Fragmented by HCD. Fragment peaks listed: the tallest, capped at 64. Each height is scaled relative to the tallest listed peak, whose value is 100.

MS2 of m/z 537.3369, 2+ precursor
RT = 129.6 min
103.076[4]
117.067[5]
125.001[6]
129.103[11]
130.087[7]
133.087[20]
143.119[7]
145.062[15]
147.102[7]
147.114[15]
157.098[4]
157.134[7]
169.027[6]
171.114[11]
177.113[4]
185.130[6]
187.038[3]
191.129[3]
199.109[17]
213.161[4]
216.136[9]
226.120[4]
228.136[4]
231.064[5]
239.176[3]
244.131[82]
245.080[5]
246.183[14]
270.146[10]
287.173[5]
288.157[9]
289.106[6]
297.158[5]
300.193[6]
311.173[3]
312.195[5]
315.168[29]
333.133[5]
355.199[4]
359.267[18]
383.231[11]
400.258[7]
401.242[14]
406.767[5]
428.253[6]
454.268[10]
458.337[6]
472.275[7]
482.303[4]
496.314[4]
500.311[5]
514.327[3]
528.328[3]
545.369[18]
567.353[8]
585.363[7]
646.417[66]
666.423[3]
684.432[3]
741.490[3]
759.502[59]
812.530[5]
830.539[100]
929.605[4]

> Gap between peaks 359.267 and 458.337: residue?
The separation is 99.070, consistent with valine (V) at residue mass 99.068.

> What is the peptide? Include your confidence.
  SGVALTSVLVK (confidence 99%)

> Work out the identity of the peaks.
- 117.067: a2
- 129.103: y1-18
- 130.087: y1-17
- 143.119: VA-28 internal
- 145.062: b2
- 147.114: y1
- 157.098: GV internal
- 157.134: AL-28 internal
- 171.114: VA internal
- 185.130: AL internal
- 213.161: VL internal
- 216.136: a3
- 226.120: b3-18
- 228.136: GVA internal
- 244.131: b3
- 246.183: y2
- 270.146: TSV-18 internal
- 287.173: a4
- 288.157: TSV internal
- 297.158: b4-18
- 300.193: SVL internal
- 315.168: b4
- 359.267: y3
- 400.258: a5
- 401.242: LTSV internal
- 406.767: y8-18(2+)
- 428.253: b5
- 458.337: y4
- 528.328: p-18(2+)
- 545.369: y5
- 646.417: y6
- 741.490: y7-18
- 759.502: y7
- 812.530: y8-18
- 830.539: y8
- 929.605: y9

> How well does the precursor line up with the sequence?
The calculated m/z equals 537.3319; accordingly, the error equals +9.3 ppm.